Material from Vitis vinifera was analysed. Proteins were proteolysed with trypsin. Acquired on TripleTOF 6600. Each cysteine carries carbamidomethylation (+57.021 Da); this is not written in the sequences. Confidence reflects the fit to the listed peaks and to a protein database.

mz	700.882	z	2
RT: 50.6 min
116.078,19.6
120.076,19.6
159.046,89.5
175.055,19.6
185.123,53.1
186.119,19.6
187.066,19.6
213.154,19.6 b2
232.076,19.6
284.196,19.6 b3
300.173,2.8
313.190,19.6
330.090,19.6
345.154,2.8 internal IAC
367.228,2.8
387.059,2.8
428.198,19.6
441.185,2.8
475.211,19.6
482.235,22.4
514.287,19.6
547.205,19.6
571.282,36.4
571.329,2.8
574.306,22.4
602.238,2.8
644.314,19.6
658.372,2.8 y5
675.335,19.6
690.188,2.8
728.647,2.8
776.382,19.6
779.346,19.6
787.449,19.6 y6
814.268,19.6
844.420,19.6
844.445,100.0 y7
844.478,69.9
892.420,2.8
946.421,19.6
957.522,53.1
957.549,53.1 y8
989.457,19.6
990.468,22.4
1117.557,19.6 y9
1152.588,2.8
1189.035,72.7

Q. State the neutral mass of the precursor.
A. 1399.749 Da; that is (m/z − 1.00728) times 2.

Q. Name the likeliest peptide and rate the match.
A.
1. VIACIGELLQER [high]